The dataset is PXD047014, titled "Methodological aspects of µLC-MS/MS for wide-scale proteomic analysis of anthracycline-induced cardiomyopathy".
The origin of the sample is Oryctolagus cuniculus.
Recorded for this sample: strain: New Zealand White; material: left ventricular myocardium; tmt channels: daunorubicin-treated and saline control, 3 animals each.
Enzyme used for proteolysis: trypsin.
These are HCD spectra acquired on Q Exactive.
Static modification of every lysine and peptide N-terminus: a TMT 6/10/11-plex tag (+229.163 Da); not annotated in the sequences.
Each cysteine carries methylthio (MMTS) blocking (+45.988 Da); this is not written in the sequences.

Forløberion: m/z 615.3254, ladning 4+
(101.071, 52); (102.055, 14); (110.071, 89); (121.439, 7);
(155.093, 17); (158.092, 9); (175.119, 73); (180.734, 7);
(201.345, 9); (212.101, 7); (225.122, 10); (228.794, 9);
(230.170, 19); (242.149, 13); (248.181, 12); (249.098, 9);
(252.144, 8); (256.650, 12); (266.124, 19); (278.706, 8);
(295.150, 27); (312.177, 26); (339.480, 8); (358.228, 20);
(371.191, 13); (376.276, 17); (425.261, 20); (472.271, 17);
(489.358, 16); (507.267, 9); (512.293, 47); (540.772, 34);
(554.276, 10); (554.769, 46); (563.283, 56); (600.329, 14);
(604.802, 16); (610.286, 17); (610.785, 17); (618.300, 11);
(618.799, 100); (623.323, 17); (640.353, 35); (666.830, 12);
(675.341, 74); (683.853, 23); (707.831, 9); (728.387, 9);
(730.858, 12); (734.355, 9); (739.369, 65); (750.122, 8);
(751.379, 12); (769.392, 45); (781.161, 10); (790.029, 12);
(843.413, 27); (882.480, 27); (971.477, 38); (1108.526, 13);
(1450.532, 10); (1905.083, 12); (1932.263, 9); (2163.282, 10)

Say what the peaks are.
mz,ion
101.071,Imm-Q
102.055,Imm-E
110.071,Imm-H
158.092,y1-NH3
175.119,y1
230.170,cleaved tag
242.149,int(QI)
256.650,y4++
266.124,int(QH)
295.150,y2-NH3
312.177,y2
358.228,b1
371.191,int(LEQ)
425.261,y3
472.271,b2
507.267,int(QHQI)
512.293,y4
554.769,b7++
600.329,b3
610.286,b8-NH3++
610.785,b8-NH3++ 13C
618.799,b8++
623.323,y5-NH3
640.353,y5
666.830,b9-NH3++
675.341,b9++
728.387,b4
730.858,b10-NH3++
739.369,b10++
751.379,y6-H2O
769.392,y6
843.413,b5
882.480,y7
971.477,b6
1108.526,b7

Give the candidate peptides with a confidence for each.
QNQQDQHQIQVLEQSIHR (confidence 99%)

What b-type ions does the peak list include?
b1, b2, b3, b4, b5, b6, b7, b8, b9 and b10.

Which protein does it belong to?
Palmdelphin (PALMD, G1T2X6), residues 67 to 84.

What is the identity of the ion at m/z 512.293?
That peak, m/z 512.293, is y4: the last 4 residues (SIHR), charge 1+.